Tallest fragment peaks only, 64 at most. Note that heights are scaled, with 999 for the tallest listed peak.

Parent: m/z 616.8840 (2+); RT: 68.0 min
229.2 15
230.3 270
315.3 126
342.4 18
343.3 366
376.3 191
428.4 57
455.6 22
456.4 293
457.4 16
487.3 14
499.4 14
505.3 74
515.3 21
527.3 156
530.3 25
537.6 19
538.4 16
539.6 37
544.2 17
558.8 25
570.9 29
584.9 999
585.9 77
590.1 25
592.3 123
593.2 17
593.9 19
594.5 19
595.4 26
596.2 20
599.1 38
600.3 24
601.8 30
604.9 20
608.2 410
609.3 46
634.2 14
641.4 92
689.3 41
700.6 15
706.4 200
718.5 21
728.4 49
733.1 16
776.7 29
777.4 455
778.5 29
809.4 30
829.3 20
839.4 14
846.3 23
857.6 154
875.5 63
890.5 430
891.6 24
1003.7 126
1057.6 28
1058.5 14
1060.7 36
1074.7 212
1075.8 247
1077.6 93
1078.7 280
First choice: (+229.16)-LIANSEK(+229.16)
Confidence: confident
Could also be: none
Modifications: a TMT 6/10/11-plex tag on the N-terminus and a TMT 6/10/11-plex tag on K7
Calculated mass: 1231.7542 Da
Precursor mass error: -0.6 ppm
Matched intensity: 51%
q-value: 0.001
Protein: Uncharacterized protein (PAPYR_2958, A0ABQ8UVE5)
Residues: 379-385
Taxon: Paratrimastix pyriformis
Neutral mass: 1231.753 Da
Residues whose order the peaks leave open: none
Interpreted peaks: {"a1": 315.3, "b1": 343.3, "y1": 376.3, "a2": 428.4, "b2": 456.4, "b2 iso1": 457.4, "a3": 499.4, "y2": 505.3, "b3": 527.3, "y3": 592.3, "y3 iso1": 593.2, "precursor-H2O 2+": 608.2, "b4": 641.4, "y4-NH3": 689.3, "y4": 706.4, "b5": 728.4, "y5": 777.4, "y5 iso1": 778.5, "b6": 857.6, "y6": 890.5, "y6 iso1": 891.6}

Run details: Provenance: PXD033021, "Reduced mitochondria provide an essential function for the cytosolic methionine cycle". Origin (species): Paratrimastix pyriformis. Sample conditions: material: cells; tmt channels: differential centrifugation subcellular fractions (LOPIT). enzyme=trypsin. Peptides were fragmented with CID and the spectra were recorded on Orbitrap Fusion. MS2 resolution: low (0.5 m/z tolerance).